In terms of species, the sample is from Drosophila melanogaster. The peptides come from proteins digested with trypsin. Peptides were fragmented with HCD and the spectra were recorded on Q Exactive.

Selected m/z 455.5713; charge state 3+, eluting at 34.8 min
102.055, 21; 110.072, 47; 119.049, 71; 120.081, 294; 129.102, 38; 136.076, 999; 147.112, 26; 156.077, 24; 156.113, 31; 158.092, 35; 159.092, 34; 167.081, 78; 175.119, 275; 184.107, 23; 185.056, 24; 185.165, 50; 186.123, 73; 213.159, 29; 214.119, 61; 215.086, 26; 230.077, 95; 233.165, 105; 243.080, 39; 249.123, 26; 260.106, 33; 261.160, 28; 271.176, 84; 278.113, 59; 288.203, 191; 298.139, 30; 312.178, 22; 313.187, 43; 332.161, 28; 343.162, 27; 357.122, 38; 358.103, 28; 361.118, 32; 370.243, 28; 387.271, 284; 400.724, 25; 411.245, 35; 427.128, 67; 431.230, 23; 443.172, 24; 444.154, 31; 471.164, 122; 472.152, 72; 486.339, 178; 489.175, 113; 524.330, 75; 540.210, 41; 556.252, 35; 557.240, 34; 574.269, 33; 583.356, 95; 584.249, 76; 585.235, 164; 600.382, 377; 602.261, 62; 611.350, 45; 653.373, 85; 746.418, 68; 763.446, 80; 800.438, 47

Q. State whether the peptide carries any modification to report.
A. Modifications to report: none.

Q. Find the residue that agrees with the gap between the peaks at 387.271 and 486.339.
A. They sit 99.068 apart, and that matches valine (V) (residue mass 99.068).

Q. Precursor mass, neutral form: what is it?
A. 1363.692 Da, where the mass equals 3 times (m/z − 1.00728).

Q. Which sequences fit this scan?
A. QMDNIYNVVIR - 99%

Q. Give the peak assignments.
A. 136.076 = imm Y, 158.092 = y1-NH3+, 175.119 = y1+, 185.165 = int. VI-CO, 186.123 = int. NV-CO, 213.159 = int. VI, 214.119 = int. NV, 230.077 = int. DN, 243.080 = b2-NH3+, 260.106 = b2+, 271.176 = y2-NH3+, 278.113 = int. YN, 288.203 = y2+, 313.187 = int. NVV, 343.162 = int. DNI, 357.122 = b3-H2O+, 358.103 = b3-NH3+, 361.118 = int. MDN, 370.243 = y3-NH3+, 387.271 = y3+, 471.164 = b4-H2O+, 472.152 = b4-NH3+, 486.339 = y4+, 489.175 = b4+, 574.269 = a5+, 583.356 = y5-NH3+, 584.249 = b5-H2O+, 585.235 = b5-NH3+, 600.382 = y5+, 602.261 = b5+, 746.418 = y6-NH3+, 763.446 = y6+